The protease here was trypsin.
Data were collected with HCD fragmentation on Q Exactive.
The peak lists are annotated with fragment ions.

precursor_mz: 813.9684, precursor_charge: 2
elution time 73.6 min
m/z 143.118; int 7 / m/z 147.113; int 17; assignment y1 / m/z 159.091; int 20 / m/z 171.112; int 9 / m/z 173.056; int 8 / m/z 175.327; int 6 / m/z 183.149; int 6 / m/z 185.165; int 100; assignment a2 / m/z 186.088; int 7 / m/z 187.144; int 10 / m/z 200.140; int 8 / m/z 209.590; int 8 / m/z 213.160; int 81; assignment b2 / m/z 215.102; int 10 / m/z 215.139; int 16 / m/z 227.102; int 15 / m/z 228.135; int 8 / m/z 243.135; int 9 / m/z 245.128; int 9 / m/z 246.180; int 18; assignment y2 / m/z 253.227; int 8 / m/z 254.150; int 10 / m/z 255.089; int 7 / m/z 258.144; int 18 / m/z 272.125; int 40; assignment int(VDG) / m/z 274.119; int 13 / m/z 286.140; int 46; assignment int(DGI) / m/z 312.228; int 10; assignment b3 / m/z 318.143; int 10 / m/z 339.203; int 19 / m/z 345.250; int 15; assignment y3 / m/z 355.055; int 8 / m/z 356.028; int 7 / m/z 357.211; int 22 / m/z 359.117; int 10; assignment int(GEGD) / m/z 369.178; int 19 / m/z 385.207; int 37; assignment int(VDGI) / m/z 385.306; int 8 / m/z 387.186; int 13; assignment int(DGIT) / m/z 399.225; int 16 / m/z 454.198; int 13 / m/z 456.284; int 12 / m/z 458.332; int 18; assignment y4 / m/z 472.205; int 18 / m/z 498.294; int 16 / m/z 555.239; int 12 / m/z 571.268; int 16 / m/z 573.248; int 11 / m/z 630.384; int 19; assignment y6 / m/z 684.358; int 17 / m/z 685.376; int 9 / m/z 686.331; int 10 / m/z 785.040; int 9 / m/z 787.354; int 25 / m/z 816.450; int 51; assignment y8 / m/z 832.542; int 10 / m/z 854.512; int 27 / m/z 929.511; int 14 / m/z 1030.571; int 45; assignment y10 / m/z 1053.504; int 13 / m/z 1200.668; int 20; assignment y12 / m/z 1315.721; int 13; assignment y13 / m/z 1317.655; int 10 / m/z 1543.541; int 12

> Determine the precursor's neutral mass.
A neutral mass of 1625.922 Da follows from (m/z − 1.00728) × 2.

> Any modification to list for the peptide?
Negative.

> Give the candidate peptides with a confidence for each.
LVVDGITLGEGDLVVK (0.99)

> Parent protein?
Isoleucine--tRNA ligase, cytoplasmic (MMYC01_202023, A0A175WCW8), residues 930 to 945.

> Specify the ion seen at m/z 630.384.
The signal at m/z 630.384 is annotated y6: the last 6 residues (GDLVVK), charge 1+.

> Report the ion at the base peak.
m/z 185.165, ion a2, the first 2 residues (LV), charge 1+, minus CO.